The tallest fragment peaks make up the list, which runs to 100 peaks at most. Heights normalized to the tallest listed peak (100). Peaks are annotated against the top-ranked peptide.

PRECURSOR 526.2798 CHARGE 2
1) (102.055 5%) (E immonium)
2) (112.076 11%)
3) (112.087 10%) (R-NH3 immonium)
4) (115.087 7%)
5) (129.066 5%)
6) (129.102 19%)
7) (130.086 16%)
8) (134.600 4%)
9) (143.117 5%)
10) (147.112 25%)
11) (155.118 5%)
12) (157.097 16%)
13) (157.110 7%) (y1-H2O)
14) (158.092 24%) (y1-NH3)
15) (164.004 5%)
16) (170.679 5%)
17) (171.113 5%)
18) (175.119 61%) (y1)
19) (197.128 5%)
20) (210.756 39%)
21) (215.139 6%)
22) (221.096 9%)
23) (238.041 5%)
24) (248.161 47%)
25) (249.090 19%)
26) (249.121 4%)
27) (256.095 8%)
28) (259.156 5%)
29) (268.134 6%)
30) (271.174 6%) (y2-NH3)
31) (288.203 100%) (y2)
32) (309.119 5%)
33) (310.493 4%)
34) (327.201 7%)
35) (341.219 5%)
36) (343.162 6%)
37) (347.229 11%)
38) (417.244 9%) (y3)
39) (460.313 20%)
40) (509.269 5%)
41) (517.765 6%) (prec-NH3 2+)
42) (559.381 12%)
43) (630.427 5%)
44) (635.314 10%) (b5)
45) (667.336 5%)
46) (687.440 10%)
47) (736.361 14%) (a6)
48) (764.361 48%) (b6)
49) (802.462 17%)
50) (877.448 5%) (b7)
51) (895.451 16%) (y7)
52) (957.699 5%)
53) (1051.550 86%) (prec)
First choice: RFTTEELR, probability 0.80 or M(+15.99)TDGAVLVTK picked at isotope +1, probability 0.05 or anything else, probability 0.15
Measured neutral mass: 1050.545 Da

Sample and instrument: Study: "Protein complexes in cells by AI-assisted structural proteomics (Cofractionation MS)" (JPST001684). The biological source of the sample is Bacillus subtilis subsp. subtilis str. 168. Sample conditions: strain: 168. Peptides were generated by digestion with trypsin. Acquired on Q Exactive.